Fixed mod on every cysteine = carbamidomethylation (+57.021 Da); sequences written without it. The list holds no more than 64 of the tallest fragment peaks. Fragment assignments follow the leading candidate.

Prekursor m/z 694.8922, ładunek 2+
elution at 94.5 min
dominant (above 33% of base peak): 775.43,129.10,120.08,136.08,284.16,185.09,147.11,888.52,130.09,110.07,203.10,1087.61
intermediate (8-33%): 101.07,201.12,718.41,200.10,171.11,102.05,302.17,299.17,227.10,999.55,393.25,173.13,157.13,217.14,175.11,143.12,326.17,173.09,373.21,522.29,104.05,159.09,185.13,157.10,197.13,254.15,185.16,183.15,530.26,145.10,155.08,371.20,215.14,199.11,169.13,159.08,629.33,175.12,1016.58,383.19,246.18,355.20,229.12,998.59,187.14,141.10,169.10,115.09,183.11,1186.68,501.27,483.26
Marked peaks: 147.11 -> y1, 246.18 -> y2, 393.25 -> y3, 522.29 -> y4, 718.41 -> y6, 775.43 -> y7, 888.52 -> y8, 1016.58 -> y9, 1087.61 -> y10, 1186.68 -> y11, 203.10 -> b2, 302.17 -> b3, 373.21 -> b4, 501.27 -> b5, 129.10 -> y1-H2O, 130.09 -> y1-NH3, 999.55 -> y9-NH3, 185.09 -> b2-H2O, 284.16 -> b3-H2O, 355.20 -> b4-H2O, 483.26 -> b5-H2O, 175.11 -> a2, 143.12 -> VA-CO internal, 155.08 -> GP internal, 169.13 -> PV-CO internal, 171.11 -> VA internal, 173.13 -> TV-CO internal, 183.11 -> TV-H2O internal, 197.13 -> PV internal, 200.10 -> AQ internal, 201.12 -> TV internal, 229.12 -> VE internal, 254.15 -> GPV internal, 299.17 -> VAQ internal, 326.17 -> PVE internal, 383.19 -> GPVE internal, 101.07 -> Imm-Q, 102.05 -> Imm-E, 120.08 -> Imm-F
Interpretation: TTVAQIGPVEFVK
Certainty: 99%
Molecular formula: C64H105N15O19; Calculated monoisotopic mass: 1387.7711 Da; Explained intensity: 72%; Bonds covered: 10 of 12; Observed mass: 1387.770 Da; Order taken from the database: P8-V9

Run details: Recorded for this sample: organism: Homo sapiens; material: dental calculus (archaeological). The proteins were cleaved with trypsin. Tandem mass spectra were obtained on Q Exactive Plus by means of HCD fragmentation.